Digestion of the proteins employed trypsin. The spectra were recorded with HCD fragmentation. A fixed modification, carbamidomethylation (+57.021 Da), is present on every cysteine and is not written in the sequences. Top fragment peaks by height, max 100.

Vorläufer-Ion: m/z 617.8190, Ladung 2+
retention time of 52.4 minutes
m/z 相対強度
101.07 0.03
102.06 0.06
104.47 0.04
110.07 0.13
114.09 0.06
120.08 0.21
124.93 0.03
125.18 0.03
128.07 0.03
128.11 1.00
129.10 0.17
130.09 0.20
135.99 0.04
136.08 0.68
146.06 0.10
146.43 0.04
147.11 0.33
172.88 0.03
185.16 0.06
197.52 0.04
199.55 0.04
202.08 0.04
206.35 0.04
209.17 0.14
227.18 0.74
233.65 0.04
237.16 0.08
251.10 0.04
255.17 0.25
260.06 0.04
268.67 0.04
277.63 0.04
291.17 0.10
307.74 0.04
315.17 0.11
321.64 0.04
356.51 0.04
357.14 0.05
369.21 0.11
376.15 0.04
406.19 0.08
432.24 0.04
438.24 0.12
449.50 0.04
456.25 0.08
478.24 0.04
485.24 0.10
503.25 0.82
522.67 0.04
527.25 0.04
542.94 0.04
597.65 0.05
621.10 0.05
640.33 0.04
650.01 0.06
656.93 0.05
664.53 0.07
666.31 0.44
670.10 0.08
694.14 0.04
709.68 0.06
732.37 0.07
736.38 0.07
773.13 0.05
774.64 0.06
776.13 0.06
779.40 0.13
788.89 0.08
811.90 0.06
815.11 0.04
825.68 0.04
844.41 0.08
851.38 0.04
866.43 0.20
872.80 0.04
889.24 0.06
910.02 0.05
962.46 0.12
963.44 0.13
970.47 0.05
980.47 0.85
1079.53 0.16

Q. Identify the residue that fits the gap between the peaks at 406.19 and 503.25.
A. They sit 97.06 apart, and that matches proline (P) (residue mass 97.05).

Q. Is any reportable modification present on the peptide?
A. Yes. Mods: acetylation on the N-terminus.

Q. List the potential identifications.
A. [+42.0106]-LVNSLYPDGSK
Assignment confidence: near certain

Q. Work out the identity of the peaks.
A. y1+ = 147.11, y3+ = 291.17, y4+ = 406.19, y5+ = 503.25, y6+ = 666.31, y7+ = 779.40, y8+ = 866.43, y9+ = 980.47, y10+ = 1079.53, b2+ = 255.17, b3+ = 369.21, b4+ = 456.25, y1-H2O+ = 129.10, y1-NH3+ = 130.09, y5-H2O+ = 485.24, y9-H2O+ = 962.46, y9-NH3+ = 963.44, b2-H2O+ = 237.16, b4-H2O+ = 438.24, a1+ = 128.11, a2+ = 227.18, int(NS) = 202.08, int(NSL) = 315.17, int(PDGS) = 357.14, int(YPD) = 376.15, imm Y = 136.08

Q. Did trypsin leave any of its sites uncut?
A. It has none.